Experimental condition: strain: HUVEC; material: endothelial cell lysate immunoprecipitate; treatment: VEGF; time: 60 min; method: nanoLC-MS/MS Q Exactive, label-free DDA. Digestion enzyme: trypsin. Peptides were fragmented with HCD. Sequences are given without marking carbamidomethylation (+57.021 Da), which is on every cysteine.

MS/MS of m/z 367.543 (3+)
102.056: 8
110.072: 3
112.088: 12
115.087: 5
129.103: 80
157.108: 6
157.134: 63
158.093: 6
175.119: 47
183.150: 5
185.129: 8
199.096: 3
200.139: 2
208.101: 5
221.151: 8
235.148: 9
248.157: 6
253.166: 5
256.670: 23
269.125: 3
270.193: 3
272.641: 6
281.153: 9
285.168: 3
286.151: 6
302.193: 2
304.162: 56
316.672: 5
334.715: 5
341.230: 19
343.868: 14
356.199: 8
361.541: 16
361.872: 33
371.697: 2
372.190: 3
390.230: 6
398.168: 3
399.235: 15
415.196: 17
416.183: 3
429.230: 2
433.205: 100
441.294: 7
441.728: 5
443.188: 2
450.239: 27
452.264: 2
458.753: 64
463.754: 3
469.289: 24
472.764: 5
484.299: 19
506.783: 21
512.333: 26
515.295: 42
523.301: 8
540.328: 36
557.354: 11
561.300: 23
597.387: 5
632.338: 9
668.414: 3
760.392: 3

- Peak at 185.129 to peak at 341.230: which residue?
  Observed 156.101, residue mass 156.101, matched to arginine (R).

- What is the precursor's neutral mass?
  Using (m/z − 1.00728) × 3, the mass is 1099.607 Da.

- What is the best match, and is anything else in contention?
  AIRQAKEER
How sure: probable
Other candidates: nothing close

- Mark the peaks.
  y1 (175.119) | y2 (304.162) | y3 (433.205) | y4 (561.300) | y4^2+ (281.153) | y5 (632.338) | y5^2+ (316.672) | y6 (760.392) | y7^2+ (458.753) | y8^2+ (515.295) | y8^3+ (343.868) | b2 (185.129) | b3 (341.230) | b4 (469.289) | b4^2+ (235.148) | b5 (540.328) | b6^2+ (334.715) | b7^2+ (399.235) | b8^2+ (463.754) | y1-H2O (157.108) | y1-NH3 (158.093) | y2-H2O (286.151) | y3-H2O (415.196) | y3-H2O^2+ (208.101) | y4-NH3^2+ (272.641) | y6-H2O^2+ (371.697) | y6-NH3^2+ (372.190) | y7-NH3^2+ (450.239) | y8-NH3^2+ (506.783) | b4-NH3 (452.264) | b5-NH3 (523.301) | b7-H2O^2+ (390.230) | a2 (157.134) | a4 (441.294) | a5 (512.333) | precursor-H2O^3+ (361.541) | precursor-NH3^3+ (361.872) | internal AK (200.139) | internal IR (270.193) | internal RQ (285.168) | internal RQAK (484.299) | Imm-E (102.056) | Imm-R-NH3 (112.088)